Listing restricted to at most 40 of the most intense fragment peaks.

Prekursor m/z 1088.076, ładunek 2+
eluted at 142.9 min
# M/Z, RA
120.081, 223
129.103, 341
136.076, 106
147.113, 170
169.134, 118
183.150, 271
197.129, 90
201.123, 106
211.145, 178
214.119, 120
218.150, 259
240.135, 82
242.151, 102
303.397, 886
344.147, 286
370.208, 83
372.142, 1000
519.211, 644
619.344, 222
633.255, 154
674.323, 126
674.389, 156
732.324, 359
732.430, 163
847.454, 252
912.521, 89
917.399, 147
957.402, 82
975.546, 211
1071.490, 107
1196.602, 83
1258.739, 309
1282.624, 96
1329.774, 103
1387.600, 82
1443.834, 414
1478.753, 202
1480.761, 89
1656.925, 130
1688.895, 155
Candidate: (fo)-DDLFNVNAGIIKDISNSIAK
Conf.: probable
Calculated mass: 2174.1219 Da
Matched intensity: 66%
Cleavages seen: 12 of 19
Source protein: Malate dehydrogenase, mitochondrial (Mdh2, Q9VEB1)
Protein positions: 111-130
Species: Drosophila melanogaster
Neutral mass: 2174.137 Da
Order not shown by the fragments: D1-L3, G9-I11, S15-I18
Peaks accounted for:
ion	m/z
imm(F)	120.08
y1-H2O	129.10
y1	147.11
y2-NH3	201.12
NV internal	214.12
y2	218.15
AGI internal	242.15
a3	344.15
b3	372.14
b4	519.21
y6	619.34
b5	633.26
b6	732.32
y7	732.43
y8	847.45
b8	917.40
b9-NH3	957.40
y9	975.55
y12	1258.74
y13	1329.77
y14	1443.83
y16	1656.93

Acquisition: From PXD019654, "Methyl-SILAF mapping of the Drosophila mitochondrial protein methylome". The sample derives from Drosophila melanogaster. The proteins underwent trypsin digestion. Peptides were fragmented with HCD.